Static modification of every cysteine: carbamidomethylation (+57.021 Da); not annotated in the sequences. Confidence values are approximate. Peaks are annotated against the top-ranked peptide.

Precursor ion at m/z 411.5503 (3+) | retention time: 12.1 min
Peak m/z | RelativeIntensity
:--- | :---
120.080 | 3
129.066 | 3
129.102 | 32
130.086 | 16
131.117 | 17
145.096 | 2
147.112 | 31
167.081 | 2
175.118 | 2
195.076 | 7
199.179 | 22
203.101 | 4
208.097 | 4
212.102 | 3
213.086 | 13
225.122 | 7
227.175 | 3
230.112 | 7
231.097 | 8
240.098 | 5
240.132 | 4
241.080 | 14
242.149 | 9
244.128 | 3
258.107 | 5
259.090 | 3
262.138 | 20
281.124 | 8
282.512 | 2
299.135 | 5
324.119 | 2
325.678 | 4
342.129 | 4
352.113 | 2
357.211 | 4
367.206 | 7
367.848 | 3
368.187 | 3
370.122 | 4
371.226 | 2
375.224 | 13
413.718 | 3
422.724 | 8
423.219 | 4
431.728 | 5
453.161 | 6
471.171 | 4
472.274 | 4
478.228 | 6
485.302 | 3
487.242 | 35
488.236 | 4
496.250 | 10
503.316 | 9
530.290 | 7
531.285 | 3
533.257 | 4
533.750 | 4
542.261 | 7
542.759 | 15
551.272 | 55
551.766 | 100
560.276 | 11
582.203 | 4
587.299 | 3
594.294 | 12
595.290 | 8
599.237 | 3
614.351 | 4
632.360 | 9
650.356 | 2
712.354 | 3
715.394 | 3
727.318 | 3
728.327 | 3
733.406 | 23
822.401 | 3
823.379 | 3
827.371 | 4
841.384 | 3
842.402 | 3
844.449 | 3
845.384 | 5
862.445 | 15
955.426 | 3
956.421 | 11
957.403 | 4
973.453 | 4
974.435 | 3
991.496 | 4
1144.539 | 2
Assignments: [(147.112, "y1 +K"), (262.138, "y2 +D"), (375.224, "y3 +L"), (503.316, "y4 +K"), (632.360, "y5 +E"), (733.406, "y6 +T"), (367.206, "y6++"), (862.445, "y7 +E"), (431.728, "y7++"), (991.496, "y8 +E"), (496.250, "y8++"), (560.276, "y9++ +Q"), (242.149, "b2 +IQ"), (129.102, "y1-H2O"), (130.086, "y1-NH3"), (244.128, "y2-H2O"), (357.211, "y3-H2O"), (485.302, "y4-H2O"), (614.351, "y5-H2O"), (715.394, "y6-H2O"), (844.449, "y7-H2O"), (422.724, "y7-H2O++"), (423.219, "y7-NH3++"), (487.242, "y8-H2O++"), (551.272, "y9-H2O++"), (551.766, "y9-NH3++"), (225.122, "b2-NH3"), (841.384, "b7-NH3"), (203.101, "internal-ET-CO"), (213.086, "internal-ET-H2O"), (230.112, "internal-QE-CO"), (231.097, "internal-ET"), (240.098, "internal-QE-H2O"), (241.080, "internal-EE-H2O"), (258.107, "internal-QE"), (259.090, "internal-EE"), (371.226, "internal-EKL"), (472.274, "internal-TEKL"), (488.236, "internal-ETEK")]
ID: IQEETEKLDK
Conf.: confident
PTMs: none
Molecular formula: C52H89N13O21
Matched intensity: 67%
Cleavages seen: 9 of 9
Order taken from the database: none

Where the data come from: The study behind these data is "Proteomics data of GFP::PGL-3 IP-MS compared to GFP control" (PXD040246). The material is from Caenorhabditis elegans. Proteolysis: trypsin. Note that the data were acquired on Orbitrap Exploris 480 with HCD fragmentation.